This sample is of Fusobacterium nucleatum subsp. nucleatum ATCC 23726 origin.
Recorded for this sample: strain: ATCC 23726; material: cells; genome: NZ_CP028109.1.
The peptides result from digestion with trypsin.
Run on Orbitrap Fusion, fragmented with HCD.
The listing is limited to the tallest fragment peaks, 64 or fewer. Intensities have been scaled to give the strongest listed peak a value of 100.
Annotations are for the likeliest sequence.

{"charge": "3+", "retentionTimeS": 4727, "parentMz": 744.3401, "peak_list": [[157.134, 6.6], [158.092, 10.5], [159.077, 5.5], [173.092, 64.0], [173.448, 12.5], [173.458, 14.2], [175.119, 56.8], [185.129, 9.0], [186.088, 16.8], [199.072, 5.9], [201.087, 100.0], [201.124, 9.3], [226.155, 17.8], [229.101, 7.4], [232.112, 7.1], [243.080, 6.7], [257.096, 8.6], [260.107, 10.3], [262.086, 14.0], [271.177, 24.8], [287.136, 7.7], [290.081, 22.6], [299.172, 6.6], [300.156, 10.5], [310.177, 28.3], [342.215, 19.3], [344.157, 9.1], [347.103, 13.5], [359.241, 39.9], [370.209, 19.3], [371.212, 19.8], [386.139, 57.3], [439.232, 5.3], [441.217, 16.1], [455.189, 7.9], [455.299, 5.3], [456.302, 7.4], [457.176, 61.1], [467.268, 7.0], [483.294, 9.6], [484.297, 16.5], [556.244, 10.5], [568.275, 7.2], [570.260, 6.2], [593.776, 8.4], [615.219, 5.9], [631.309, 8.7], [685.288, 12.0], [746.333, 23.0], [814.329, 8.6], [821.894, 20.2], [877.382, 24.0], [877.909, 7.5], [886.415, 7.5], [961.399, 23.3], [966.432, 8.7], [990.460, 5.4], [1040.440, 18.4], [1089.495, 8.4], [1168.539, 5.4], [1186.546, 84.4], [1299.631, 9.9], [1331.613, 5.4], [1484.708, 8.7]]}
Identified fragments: 310.177: y2 +YK, 441.217: y3 +M, 556.244: y4 +D, 685.288: y5 +E, 814.329: y6 +E, 961.399: y7 +F, 1089.495: y8 +K, 1186.546: y9 +P, 593.776: y9 2+, 1299.631: y10 +L, 1484.708: y12 +GQ, 821.894: y14 2+ +GT, 886.415: y15 2+ +E, 966.432: y16 2+ +C[Carbamidomethyl], 201.087: b2 +AE, 300.156: b3 +V, 1168.539: y9-H2O, 877.909: y15-NH3 2+, 173.092: a2, 287.136: TGQ internal, 299.172: GQL internal, 344.157: GTGQ internal, 347.103: C[Carbamidomethyl]EG internal, 631.309: PKFEE internal, 746.333: PKFEED internal
Best match: AEVC[Carbamidomethyl]EGTGQLPKFEEDMYK
Match confidence: very strong, 99%
PTMs: carbamidomethylation on C4 | Chemical formula: C96H147N23O34S2 | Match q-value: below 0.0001 | Protein: Serine--tRNA ligase (serS, Q8RH11) | Position in protein: 201-219 | Protein's organism: Fusobacterium nucleatum | Precursor neutral mass: 2229.998 Da